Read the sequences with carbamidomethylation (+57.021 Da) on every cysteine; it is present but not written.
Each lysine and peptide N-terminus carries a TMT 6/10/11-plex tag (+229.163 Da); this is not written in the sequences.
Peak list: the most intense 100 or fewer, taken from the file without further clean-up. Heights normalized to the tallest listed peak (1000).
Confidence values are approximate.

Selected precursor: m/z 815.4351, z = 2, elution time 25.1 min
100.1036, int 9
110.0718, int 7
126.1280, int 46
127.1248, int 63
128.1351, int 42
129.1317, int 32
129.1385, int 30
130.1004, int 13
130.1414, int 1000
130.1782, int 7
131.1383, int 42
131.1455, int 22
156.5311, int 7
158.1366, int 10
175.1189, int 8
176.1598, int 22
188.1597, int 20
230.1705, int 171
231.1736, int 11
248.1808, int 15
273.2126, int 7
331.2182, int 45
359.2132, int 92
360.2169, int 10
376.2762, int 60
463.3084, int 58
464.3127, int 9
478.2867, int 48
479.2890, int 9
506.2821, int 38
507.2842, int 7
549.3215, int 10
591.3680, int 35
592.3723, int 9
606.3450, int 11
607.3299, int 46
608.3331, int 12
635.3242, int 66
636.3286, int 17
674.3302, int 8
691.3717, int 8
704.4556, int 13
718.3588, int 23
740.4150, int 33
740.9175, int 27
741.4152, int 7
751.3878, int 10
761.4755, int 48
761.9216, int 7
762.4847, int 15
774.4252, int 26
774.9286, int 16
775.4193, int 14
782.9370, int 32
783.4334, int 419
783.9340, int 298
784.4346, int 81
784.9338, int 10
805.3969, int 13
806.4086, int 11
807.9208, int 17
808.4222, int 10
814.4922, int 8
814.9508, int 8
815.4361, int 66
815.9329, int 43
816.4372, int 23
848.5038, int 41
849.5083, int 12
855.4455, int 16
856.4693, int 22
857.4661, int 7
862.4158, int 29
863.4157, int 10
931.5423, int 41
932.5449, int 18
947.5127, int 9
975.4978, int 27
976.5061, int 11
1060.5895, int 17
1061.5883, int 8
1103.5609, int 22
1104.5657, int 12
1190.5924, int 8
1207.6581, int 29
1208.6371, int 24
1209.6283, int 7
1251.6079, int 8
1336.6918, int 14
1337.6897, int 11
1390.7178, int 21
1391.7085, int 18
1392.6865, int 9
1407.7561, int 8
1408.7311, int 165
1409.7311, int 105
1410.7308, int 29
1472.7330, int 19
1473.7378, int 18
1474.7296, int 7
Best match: EFEM[+15.9949]SGLQSK (99%)
Formula: C65[13C]8H118N14[15N]2O23S; Calculated mass: 1628.8486 Da; Precursor error: +4.3 ppm; Bond coverage: 9 of 9; Organism: Homo sapiens; Precursor neutral mass: 1628.856 Da; Stretches of unproven order: none
Peak identities:
mz,ion
376.2762,y1
463.3084,y2
591.3680,y3
704.4556,y4
761.4755,y5
848.5038,y6
359.2132,b1
506.2821,b2
635.3242,b3
931.5423,y7-CH4SO
1060.5895,y8-CH4SO
1207.6581,y9-CH4SO
718.3588,b4-CH4SO
805.3969,b5-CH4SO
862.4158,b6-CH4SO
975.4978,b7-CH4SO
1103.5609,b8-CH4SO
1190.5924,b9-CH4SO
331.2182,a1
478.2867,a2
607.3299,a3
783.4334,p-CH4SO++
815.4361,p++
230.1705,whole tag
126.1280,reporter ion
127.1248,reporter ion
128.1351,reporter ion
129.1317,reporter ion
129.1385,reporter ion
130.1414,reporter ion
131.1383,reporter ion
131.1455,reporter ion
231.1736,whole tag isotope
360.2169,b1 isotope
464.3127,y2 isotope
479.2890,a2 isotope
507.2842,b2 isotope
592.3723,y3 isotope
608.3331,a3 isotope
636.3286,b3 isotope
762.4847,y5 isotope
783.9340,p-CH4SO++ isotope
784.4346,p-CH4SO++ 2nd isotope
784.9338,p-CH4SO++ 3rd isotope
815.9329,p++ isotope
816.4372,p++ 2nd isotope
849.5083,y6 isotope
863.4157,b6-CH4SO isotope
932.5449,y7-CH4SO isotope
976.5061,b7-CH4SO isotope
1061.5883,y8-CH4SO isotope
1104.5657,b8-CH4SO isotope

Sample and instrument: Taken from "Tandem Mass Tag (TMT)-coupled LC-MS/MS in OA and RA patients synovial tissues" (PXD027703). Taxon: Homo sapiens. Sample details: run type: fraction series; material: synovial tissue; mixed groups: rheumatoid arthritis pools and osteoarthritis pools; extract: high pH reversed-phase peptide fraction. Digestion enzyme: trypsin. The instrument was Q Exactive, and the fragmentation method was HCD.